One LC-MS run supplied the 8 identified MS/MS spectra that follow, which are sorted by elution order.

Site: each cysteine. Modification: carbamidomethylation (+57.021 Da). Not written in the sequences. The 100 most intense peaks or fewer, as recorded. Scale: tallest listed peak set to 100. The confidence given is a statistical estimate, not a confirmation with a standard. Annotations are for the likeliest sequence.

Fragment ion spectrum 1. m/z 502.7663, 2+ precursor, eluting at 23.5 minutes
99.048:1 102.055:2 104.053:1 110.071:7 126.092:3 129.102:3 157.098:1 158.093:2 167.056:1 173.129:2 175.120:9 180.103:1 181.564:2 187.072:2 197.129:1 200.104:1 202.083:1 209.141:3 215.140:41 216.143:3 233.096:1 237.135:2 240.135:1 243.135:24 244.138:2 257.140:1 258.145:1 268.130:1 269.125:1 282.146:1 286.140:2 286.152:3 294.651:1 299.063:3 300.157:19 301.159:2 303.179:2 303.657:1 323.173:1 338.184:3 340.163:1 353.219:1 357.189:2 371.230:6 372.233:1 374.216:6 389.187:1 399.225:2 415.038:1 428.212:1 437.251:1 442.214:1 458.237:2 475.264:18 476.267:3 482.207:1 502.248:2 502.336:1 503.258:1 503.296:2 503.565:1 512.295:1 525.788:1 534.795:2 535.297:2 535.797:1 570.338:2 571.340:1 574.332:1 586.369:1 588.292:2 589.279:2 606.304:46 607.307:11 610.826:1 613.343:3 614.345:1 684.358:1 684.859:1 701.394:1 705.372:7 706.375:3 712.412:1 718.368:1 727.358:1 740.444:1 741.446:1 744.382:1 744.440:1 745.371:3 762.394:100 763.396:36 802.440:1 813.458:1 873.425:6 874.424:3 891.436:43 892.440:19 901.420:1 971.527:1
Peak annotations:
y1	175.120
y2	303.179
y3	374.216
y4	475.264
y5	606.304
y5(2+)	303.657
y6	705.372
y7	762.394
y8	891.436
b2	243.135
b3	300.157
b4	399.225
y1-17	158.093
y2-17	286.152
y3-17	357.189
y4-17	458.237
y5-18	588.292
y5-17	589.279
y5-18(2+)	294.651
y7-18	744.382
y7-17	745.371
y8-18	873.425
b3-18	282.146
a2	215.140
a4	371.230
internal-GV-28	129.102
internal-GV	157.098
internal-EG	187.072
internal-AQ	200.104
internal-MT	233.096
internal-EGV-18	268.130
internal-EGV	286.140
internal-GVMT	389.187
immonium E	102.055
immonium M	104.053
a2+i	216.143
b2+i	244.138
b3+i	301.159
a4+i	372.233
y4+i	476.267
y5+i	607.307
y6+i	706.375
y7+i	763.396
y8-18+i	874.424
y8+i	892.440
What it could be:
- IEGVMTAQR - very high

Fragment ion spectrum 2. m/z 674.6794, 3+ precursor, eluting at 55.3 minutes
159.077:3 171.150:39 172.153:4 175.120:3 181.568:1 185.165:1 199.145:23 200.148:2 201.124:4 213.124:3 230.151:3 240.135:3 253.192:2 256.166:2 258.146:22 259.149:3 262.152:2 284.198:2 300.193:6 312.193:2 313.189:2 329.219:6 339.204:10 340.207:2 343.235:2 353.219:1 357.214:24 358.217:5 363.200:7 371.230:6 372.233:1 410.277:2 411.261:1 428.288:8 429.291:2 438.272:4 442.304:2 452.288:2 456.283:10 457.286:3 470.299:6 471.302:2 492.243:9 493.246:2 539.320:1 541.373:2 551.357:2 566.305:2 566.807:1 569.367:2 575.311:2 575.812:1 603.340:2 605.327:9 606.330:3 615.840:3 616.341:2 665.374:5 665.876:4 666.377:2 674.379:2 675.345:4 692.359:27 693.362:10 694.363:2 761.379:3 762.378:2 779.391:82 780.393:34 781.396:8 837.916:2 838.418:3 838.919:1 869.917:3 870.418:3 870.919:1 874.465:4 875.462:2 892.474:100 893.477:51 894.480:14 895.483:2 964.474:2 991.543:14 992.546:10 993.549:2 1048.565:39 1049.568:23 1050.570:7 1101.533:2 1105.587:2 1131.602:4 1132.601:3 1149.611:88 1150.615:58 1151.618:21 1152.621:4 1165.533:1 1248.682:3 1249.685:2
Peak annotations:
y1	175.120
y9	1165.533
y14(2+)	869.917
b2	284.198
y8-64	964.474
y9-64	1101.533
y14-64(2+)	837.916
y14-64(2+)+i	838.418
y14-64(2+)+2i	838.919
y14(2+)+i	870.418
y14(2+)+2i	870.919
What it could be:
- IK[+42.0106]FANQLHDEYLVSM[+15.9949]R - high
- [+42.0106]-IKFANQLHDEYLVSM[+15.9949]R - very low
These differ only in where the modification sits.

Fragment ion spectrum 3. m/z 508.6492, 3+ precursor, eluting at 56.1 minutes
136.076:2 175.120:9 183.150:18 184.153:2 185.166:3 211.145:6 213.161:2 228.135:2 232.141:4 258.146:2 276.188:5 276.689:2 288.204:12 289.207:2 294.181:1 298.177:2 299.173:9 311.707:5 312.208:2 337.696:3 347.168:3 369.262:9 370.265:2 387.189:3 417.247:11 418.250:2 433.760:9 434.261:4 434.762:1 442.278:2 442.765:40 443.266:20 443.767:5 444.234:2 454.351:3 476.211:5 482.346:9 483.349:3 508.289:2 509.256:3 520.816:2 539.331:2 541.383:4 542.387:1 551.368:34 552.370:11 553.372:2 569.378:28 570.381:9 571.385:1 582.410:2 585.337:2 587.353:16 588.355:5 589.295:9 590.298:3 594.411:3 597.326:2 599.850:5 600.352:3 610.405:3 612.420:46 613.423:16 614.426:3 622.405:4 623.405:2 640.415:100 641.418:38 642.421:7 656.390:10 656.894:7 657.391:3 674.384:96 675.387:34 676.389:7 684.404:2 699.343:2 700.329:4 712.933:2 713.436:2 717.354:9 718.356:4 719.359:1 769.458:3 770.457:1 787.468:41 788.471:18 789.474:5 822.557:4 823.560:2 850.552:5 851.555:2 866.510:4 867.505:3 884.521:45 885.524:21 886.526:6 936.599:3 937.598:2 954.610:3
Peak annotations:
y1	175.120
y2	288.204
y3	417.247
y4	587.353
y4(2+)	294.181
y5	674.384
y5(2+)	337.696
y6	787.468
y7	884.521
y7(2+)	442.765
b3	369.262
b4	482.346
b5	569.378
b6	640.415
b8	850.552
y6-18	769.458
y7-18	866.510
y7-18(2+)	433.760
b5-18	551.368
b5-18(2+)	276.188
b6-18	622.405
b6-18(2+)	311.707
a4	454.351
a5	541.383
a6	612.420
a8	822.557
internal-PL-28	183.150
internal-VL-28	185.166
internal-PL	211.145
internal-VL	213.161
internal-SK[+42.0106]	258.146
internal-PLS	298.177
internal-SK[+42.0106]E	387.189
internal-PLSK[+42.0106]E	597.326
internal-PL-28+i	184.153
b5-18(2+)+i	276.689
y2+i	289.207
b6-18(2+)+i	312.208
b3+i	370.265
y3+i	418.250
y7-18(2+)+i	434.261
y7-18(2+)+2i	434.762
y7(2+)+i	443.266
y7(2+)+2i	443.767
b4+i	483.349
a5+i	542.387
b5-18+i	552.370
b5-18+2i	553.372
b5+i	570.381
b5+2i	571.385
y4+i	588.355
a6+i	613.423
a6+2i	614.426
b6-18+i	623.405
b6+i	641.418
b6+2i	642.421
y5+i	675.387
y5+2i	676.389
y6-18+i	770.457
y6+i	788.471
y6+2i	789.474
a8+i	823.560
b8+i	851.555
y7+i	885.524
y7+2i	886.526
What it could be:
- RVLLSAPLSK[+42.0106]ELR - very high

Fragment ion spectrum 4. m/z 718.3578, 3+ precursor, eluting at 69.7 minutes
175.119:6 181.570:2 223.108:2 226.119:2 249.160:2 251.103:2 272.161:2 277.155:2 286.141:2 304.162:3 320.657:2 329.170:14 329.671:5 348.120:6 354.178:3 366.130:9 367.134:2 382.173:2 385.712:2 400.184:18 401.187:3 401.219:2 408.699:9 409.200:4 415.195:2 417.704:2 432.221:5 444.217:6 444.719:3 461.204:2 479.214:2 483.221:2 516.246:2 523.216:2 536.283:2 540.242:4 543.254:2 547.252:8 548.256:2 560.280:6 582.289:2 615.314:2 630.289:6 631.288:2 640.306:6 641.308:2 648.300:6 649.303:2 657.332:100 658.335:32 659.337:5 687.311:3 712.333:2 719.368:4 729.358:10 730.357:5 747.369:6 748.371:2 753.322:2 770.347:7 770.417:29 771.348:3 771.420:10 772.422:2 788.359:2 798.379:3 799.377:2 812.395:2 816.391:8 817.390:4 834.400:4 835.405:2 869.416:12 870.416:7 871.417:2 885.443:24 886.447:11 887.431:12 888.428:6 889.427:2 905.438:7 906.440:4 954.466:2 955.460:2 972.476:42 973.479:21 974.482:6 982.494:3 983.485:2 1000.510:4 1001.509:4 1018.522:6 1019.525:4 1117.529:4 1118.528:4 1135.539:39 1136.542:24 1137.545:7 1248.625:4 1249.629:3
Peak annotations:
y1	175.119
y2	304.162
y3	432.221
y4	560.280
y5	657.332
y5(2+)	329.170
y6	770.417
y6(2+)	385.712
y7	885.443
y8	972.476
y9	1135.539
y10	1248.625
b3	400.184
b4	547.252
b5	648.300
b6	747.369
b7	834.400
b7(2+)	417.704
b8	905.438
b9	1018.522
y3-17	415.195
y4-17	543.254
y5-17	640.306
y5-17(2+)	320.657
y8-18	954.466
y9-18	1117.529
b3-18	382.173
b5-18	630.289
b6-18	729.358
b7-18	816.391
b7-18(2+)	408.699
b8-18	887.431
b8-18(2+)	444.217
b9-18	1000.510
b10-18(2+)	582.289
a6	719.368
internal-YS-28	223.108
internal-PQ	226.119
internal-IY-28	249.160
internal-YS	251.103
internal-SAI	272.161
internal-IY	277.155
internal-DK[+42.0106]	286.141
internal-YSD-18	348.120
internal-PQQ	354.178
internal-YSD	366.130
internal-IYSD	479.214
internal-PQQE	483.221
y5(2+)+i	329.671
internal-YSD+i	367.134
b3+i	401.187
b7-18(2+)+i	409.200
b8-18(2+)+i	444.719
b4+i	548.256
b5-18+i	631.288
y5-17+i	641.308
b5+i	649.303
y5+i	658.335
y5+2i	659.337
b6-18+i	730.357
b6+i	748.371
y6+i	771.420
y6+2i	772.422
b7-18+i	817.390
b7+i	835.405
y7+i	886.447
b8-18+i	888.428
b8-18+2i	889.427
b8+i	906.440
y8+i	973.479
y8+2i	974.482
b9-18+i	1001.509
b9+i	1019.525
y9-18+i	1118.528
y9+i	1136.542
y9+2i	1137.545
y10+i	1249.629
What it could be:
- NDK[+42.0106]FTVSAIYSDLPQQER - very high

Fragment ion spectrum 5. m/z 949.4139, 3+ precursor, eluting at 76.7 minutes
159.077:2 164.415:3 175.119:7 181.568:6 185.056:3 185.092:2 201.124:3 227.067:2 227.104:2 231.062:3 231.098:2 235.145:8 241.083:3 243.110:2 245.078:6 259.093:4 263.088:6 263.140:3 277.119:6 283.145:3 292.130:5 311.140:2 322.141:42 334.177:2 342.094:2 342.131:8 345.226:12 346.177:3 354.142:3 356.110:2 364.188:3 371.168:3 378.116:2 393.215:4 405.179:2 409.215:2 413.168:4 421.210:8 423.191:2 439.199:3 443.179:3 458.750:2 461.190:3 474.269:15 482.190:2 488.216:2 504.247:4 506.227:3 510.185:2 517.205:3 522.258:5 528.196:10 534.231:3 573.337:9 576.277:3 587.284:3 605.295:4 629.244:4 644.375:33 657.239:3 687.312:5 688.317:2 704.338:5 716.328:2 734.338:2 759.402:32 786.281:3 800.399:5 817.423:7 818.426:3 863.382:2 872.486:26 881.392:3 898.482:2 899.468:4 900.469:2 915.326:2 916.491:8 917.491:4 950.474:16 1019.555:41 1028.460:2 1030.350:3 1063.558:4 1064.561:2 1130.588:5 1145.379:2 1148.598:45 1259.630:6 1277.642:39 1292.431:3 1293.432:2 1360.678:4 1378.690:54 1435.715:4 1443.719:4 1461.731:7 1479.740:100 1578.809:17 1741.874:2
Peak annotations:
y2	263.088
y3	378.116
y11	1292.431
b2	243.110
b3	371.168
b4	534.231
b5	704.338
b6	817.423
b6(2+)	409.215
b7	916.491
b7(2+)	458.750
b8	1063.558
y2-18	245.078
b3-17	354.142
b4-17	517.205
b5-17	687.312
b6-17	800.399
b7-18	898.482
b7-17	899.468
b5-17+i	688.317
b6+i	818.426
b7-17+i	900.469
b7+i	917.491
b8+i	1064.561
y11+i	1293.432
What it could be:
- QNQYK[+42.0106]LVFYQVTPEDADEEEDDE - high

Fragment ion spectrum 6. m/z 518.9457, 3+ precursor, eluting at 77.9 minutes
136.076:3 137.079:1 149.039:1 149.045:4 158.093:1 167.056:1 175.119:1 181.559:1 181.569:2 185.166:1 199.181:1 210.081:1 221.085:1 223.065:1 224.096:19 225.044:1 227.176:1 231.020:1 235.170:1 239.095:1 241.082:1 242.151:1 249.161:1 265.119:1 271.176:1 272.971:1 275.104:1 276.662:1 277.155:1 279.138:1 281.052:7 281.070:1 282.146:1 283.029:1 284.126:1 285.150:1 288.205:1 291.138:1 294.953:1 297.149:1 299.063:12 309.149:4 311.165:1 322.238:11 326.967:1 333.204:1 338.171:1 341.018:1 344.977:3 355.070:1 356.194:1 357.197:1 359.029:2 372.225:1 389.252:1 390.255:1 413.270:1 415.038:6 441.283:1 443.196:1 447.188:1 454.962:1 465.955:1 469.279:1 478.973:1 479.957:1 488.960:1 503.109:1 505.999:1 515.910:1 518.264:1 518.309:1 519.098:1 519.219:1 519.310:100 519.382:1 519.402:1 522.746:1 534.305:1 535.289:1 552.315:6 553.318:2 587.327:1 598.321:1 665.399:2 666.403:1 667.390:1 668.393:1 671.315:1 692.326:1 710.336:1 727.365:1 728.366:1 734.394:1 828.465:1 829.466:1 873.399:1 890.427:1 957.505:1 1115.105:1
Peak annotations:
y1	175.119
y2	288.205
y3	389.252
y4	552.315
y4(2+)	276.662
y5	665.399
y5(2+)	333.204
y6	828.465
y7	957.505
b3	356.194
b4	469.279
b5	598.321
b6	727.365
b7	890.427
y1-17	158.093
y2-17	271.176
y3-17	372.225
y4-18	534.305
y4-17	535.289
b6-17	710.336
b7-17	873.399
a4	441.283
immonium Y	136.076
immonium Y+i	137.079
b3+i	357.197
y3+i	390.255
y4+i	553.318
y5+i	666.403
b6+i	728.366
y6+i	829.466
What it could be:
- K[+42.0106]NALEEYIYTLR - very high

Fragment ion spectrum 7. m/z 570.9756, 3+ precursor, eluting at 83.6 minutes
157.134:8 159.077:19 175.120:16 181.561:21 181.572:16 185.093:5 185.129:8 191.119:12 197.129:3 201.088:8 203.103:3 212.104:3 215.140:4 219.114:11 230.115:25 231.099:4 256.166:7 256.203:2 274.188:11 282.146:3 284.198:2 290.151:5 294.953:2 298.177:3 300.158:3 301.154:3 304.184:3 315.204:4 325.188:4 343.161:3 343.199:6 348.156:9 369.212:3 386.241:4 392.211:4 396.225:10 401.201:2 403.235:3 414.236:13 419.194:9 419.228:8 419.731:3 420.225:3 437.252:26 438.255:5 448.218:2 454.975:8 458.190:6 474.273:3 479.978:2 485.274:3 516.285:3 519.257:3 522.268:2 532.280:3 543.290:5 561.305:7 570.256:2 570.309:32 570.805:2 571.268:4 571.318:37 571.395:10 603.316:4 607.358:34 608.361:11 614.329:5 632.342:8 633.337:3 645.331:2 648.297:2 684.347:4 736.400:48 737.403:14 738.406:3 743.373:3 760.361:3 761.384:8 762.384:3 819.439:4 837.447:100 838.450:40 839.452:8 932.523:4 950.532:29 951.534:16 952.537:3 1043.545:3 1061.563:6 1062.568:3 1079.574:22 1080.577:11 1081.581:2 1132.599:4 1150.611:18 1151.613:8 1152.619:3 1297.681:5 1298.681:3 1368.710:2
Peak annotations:
y1	175.120
y2	274.188
y3	437.252
y4	607.358
y4(2+)	304.184
y5	736.400
y6	837.447
y6(2+)	419.228
y7	950.532
y8	1079.574
y9	1150.611
y10	1297.681
y11	1368.710
b2	159.077
b3	230.115
b4	343.199
b5	414.236
b6	561.305
b7	632.342
b8	761.384
y3-17	420.225
y6-18	819.439
y7-18	932.523
y8-18	1061.563
y9-18	1132.599
b3-18	212.104
b4-18	325.188
b5-18	396.225
b6-18	543.290
b7-18	614.329
b8-18	743.373
a4	315.204
a5	386.241
internal-AL-28	157.134
internal-AL	185.129
internal-AF-28	191.119
internal-IT-18	197.129
internal-AE	201.088
internal-TE-28	203.103
internal-IT	215.140
internal-AF	219.114
internal-TE	231.099
internal-AAL	256.166
internal-EK[+42.0106]-18	282.146
internal-AFA	290.151
internal-EK[+42.0106]	300.158
internal-FAE	348.156
internal-TEK[+42.0106]	401.201
internal-ALAF	403.235
internal-AFAE	419.194
y6(2+)+i	419.731
y3+i	438.255
y4+i	608.361
y5+i	737.403
y5+2i	738.406
b8+i	762.384
y6+i	838.450
y6+2i	839.452
y7+i	951.534
y7+2i	952.537
y8-18+i	1062.568
y8+i	1080.577
y8+2i	1081.581
y9+i	1151.613
y9+2i	1152.619
y10+i	1298.681
What it could be:
- SAALAFAEITEK[+42.0106]YVR - very high

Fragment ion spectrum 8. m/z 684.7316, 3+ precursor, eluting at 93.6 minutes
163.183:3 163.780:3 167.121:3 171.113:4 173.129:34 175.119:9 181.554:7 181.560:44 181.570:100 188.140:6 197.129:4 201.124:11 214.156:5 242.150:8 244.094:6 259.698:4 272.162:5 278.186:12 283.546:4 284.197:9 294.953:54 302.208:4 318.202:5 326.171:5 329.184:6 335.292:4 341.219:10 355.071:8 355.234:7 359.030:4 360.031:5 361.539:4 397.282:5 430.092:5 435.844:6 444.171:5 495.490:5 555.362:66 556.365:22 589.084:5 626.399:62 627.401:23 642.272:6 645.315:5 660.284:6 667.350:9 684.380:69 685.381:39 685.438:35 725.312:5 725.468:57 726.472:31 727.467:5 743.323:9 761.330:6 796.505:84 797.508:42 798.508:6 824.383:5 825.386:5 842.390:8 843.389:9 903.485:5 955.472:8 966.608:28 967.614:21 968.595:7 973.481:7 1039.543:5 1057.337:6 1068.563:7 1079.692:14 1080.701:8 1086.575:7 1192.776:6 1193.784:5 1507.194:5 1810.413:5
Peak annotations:
y1	175.119
y5	555.362
y5(2+)	278.186
y6	626.399
y7	725.468
y8	796.505
y9	966.608
y10	1079.692
y11	1192.776
b2	201.124
b3	329.184
b6	660.284
b7	761.330
b9	973.481
b10	1086.575
b6-18	642.272
b7-18	743.323
b8-18	842.390
b9-18	955.472
b10-18	1068.563
a2	173.129
internal-AV	171.113
internal-PV	197.129
internal-IQ-28	214.156
internal-IQ	242.150
internal-QD	244.094
internal-LK[+42.0106]	284.197
internal-K[+42.0106]AV	341.219
internal-LK[+42.0106]A	355.234
internal-LLK[+42.0106]	397.282
y5+i	556.365
y6+i	627.401
y7+i	726.472
y8+i	797.508
y8+2i	798.508
y9+i	967.614
y10+i	1080.701
y11+i	1193.784
What it could be:
- SIQDSETVLLK[+42.0106]AVAPVIAR - very high

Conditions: Sample from Saccharomyces cerevisiae. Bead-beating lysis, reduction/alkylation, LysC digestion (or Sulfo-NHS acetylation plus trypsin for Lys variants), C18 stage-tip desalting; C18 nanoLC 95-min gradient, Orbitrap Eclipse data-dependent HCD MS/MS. Proteins were digested with trypsin. MS2 spectra: HCD, acquired on Orbitrap Eclipse.